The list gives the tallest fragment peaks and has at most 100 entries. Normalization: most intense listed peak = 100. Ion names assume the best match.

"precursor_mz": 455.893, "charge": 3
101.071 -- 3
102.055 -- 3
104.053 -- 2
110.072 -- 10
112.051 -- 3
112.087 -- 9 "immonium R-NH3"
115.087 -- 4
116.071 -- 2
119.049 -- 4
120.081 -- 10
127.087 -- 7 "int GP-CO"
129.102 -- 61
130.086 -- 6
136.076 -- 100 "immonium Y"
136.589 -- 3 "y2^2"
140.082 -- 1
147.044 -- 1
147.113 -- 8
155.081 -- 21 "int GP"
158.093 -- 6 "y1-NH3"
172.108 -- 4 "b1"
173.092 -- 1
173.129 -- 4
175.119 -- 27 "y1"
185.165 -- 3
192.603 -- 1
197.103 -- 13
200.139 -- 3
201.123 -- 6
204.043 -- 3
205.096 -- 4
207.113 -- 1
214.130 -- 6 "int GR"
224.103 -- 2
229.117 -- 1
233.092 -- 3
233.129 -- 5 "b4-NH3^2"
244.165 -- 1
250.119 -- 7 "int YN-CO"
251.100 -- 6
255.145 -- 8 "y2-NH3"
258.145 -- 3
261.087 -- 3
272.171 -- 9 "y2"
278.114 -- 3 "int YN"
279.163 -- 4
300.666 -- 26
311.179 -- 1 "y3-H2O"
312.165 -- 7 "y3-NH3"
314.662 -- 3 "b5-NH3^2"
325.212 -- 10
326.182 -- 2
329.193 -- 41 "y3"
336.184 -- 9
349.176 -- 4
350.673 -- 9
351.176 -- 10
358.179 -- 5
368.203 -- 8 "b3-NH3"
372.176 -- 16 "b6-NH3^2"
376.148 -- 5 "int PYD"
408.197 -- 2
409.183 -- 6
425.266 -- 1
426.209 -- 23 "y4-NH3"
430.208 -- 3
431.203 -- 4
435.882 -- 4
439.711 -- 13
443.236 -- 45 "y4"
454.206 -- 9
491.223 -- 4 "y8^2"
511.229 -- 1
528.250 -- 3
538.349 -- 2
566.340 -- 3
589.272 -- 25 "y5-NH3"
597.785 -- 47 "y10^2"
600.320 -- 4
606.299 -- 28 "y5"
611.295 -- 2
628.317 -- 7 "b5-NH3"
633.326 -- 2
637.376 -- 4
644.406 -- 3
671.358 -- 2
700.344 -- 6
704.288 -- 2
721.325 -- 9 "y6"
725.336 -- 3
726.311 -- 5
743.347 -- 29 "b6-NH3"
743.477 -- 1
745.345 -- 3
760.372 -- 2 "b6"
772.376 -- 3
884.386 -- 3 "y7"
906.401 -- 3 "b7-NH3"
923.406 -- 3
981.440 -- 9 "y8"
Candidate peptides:
1. (carb)-KGRPYDYNGPR: 99%
Modifications: carbamylation on the N-terminus
Chemical formula: C59H88N20O18
Monoisotopic mass: 1364.6585 Da
Species: Homo sapiens
Order not fixed by the main ion series: G2-R3

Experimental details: The sample material stems from Homo sapiens. The sample: material: lung tissue; clinical group: lung squamous cell carcinoma tumor; method: label-free LC-MS/MS, Q Exactive, basic reversed-phase fractionation; fraction: bRPLC fraction 06. Enzyme: trypsin. The fragmentation method was HCD.